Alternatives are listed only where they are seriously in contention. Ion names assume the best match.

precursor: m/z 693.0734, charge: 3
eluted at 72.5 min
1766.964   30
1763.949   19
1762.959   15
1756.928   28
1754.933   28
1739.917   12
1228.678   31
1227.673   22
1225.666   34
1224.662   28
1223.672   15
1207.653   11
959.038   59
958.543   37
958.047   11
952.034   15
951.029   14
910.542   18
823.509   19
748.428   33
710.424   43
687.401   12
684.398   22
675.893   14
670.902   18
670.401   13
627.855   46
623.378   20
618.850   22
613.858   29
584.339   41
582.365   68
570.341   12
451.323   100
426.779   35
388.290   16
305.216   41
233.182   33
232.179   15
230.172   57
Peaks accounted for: whole tag (305.216) | b2^2 (426.779) | y1 (451.323) | y2 (582.365) | b5^2 (584.339) | b6-H2O^2 (618.850) | b6^2 (627.855) | b7^2 (684.398) | p-NH3^3 (687.401) | y3 (710.424) | b8^2 (748.428) | y4 (823.509) | y5 (910.542) | y8-H2O (1207.653) | y8 (1225.666)
Suggested sequence: [+304.2071]-K[+304.2071]DNSNSLQMK[+304.2071], 99%
Chemical formula: C70[13C]21H156N18[15N]6O27S
Precursor error: +7.9 ppm
Share of listed intensity explained: 48%
Cleavages seen: 6 of 9
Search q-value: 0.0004
Protein: RAS guanyl-releasing protein 2 (Rasgrp2, Q9QUG9)
Position in protein: 65-74
Organism: Mus musculus
Neutral mass: 2076.198 Da

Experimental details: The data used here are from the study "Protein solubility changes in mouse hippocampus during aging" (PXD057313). Material from Mus musculus was analysed. Sample conditions: run type: fraction series; material: hippocampus; fraction: 7. The enzyme used for digestion was trypsin. Instrument: Orbitrap Exploris 480 (fragmentation by HCD).